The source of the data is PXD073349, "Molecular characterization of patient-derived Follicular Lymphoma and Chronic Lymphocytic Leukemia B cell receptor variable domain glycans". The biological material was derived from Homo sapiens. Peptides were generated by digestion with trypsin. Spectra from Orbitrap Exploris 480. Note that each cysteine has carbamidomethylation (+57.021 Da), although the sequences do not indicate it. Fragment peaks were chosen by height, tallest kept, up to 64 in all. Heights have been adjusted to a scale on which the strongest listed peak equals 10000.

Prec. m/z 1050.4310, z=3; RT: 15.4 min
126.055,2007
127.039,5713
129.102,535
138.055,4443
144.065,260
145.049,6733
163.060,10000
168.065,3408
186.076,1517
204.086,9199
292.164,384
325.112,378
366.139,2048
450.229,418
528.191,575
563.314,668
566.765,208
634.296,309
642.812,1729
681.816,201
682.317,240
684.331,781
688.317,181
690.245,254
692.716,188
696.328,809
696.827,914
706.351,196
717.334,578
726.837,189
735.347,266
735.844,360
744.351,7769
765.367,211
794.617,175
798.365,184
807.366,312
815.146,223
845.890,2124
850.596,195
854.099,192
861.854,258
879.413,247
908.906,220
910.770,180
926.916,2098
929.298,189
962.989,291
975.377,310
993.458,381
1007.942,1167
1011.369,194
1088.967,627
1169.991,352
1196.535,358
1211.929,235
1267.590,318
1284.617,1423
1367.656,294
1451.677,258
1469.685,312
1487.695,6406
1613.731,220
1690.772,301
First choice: YKNNSDISSTR, glycosylated (about 1865 Da of glycan, composition uncertain)
Probability: 90%
Labelled peaks: y_4 450.229 | y_5 563.314 | y_7 765.367 | y_8 879.413 | y_9 993.458 | b_2 292.164 | HexNAc fragment 138.055 | HexNAc fragment 144.065 | HexNAc-2H2O 168.065 | HexNAc-H2O 186.076 | HexNAc 204.086 | HexHexNAc 366.139 | Hex2HexNAc 528.191 | Y0++ 642.812 | Y1++ 744.351 | Y2++ 845.890 | Y3++ 926.916 | Y4++ 1007.942 | Y5++ 1088.967 | Y0 1284.617 | Y1 1487.695 | Y2 1690.772